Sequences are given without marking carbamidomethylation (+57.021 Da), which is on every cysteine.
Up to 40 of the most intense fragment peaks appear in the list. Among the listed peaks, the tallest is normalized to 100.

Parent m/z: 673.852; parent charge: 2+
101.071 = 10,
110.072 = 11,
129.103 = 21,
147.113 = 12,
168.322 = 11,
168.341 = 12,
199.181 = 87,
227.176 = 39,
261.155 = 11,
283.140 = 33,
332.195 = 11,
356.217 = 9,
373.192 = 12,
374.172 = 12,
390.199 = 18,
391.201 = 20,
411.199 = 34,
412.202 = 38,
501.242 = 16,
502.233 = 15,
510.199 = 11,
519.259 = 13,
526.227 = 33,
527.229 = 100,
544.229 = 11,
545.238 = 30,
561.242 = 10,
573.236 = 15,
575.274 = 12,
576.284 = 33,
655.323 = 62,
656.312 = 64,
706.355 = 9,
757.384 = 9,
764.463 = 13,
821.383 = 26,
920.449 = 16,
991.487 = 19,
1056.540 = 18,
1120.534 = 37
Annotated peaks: 129.103 y1-H2O; 147.113 y1; 199.181 a2; 227.176 b2; 261.155 y2; 332.195 y3; 356.217 b3; 411.199 y7++; 706.355 y6; 757.384 y7-CH4SO; 821.383 y7; 920.449 y8; 991.487 y9; 1120.534 y10
ID: LIEAVDNM(ox)LANK
Reliability: confident, 98%
Intensity explained: 35%; Bonds covered: 8 of 11; Source protein: EH domain containing 4 (EHD4, F1NV47); Location: 382-393; Precursor neutral mass: 1345.689 Da; Order not shown by the fragments: N7-L9

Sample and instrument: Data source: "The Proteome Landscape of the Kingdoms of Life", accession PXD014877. The enzyme used for digestion was trypsin. Acquisition: HCD on Q Exactive.